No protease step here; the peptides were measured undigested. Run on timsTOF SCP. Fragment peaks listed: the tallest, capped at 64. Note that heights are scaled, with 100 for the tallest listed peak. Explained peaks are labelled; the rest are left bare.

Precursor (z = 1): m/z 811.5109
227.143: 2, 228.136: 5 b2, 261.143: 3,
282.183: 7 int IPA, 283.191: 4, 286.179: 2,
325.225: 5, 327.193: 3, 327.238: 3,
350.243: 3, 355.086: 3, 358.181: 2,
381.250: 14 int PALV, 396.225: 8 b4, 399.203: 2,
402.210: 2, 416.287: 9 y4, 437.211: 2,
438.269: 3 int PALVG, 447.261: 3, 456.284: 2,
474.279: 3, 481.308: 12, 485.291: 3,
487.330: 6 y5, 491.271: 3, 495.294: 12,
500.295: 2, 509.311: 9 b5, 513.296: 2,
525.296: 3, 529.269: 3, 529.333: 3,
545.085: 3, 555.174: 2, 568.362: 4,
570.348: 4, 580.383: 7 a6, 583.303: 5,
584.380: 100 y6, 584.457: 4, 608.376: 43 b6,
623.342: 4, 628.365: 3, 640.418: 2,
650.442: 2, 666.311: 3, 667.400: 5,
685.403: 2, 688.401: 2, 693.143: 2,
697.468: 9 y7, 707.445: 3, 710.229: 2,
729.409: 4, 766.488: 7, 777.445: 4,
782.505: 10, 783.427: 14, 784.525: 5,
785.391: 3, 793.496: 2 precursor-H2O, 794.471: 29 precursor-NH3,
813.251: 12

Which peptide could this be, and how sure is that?
* NIPALVGK, almost certain